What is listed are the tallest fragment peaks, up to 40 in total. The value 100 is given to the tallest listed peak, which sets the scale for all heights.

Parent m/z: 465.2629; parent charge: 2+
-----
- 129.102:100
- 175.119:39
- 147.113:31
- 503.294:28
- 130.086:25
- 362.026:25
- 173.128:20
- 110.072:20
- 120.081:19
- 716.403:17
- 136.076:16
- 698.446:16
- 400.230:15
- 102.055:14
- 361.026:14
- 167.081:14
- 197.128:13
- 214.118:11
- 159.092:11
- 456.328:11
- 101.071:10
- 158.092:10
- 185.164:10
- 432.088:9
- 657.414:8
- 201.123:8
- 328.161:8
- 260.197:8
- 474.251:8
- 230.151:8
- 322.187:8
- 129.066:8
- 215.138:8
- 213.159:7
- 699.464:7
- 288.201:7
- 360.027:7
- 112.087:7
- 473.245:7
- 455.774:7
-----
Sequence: VNNVSALGR
Estimated confidence: 55%
Could also be: VNGGLNLSR [40%]
Annotated peaks, assuming the first: 175.12 -> y1; 503.29 -> y5; 716.40 -> y7; 214.12 -> b2; 158.09 -> y1-NH3; 328.16 -> b3; 112.09 -> R-NH3 immonium

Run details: Protein digestion was performed with trypsin. Instrument of acquisition: Q Exactive HF.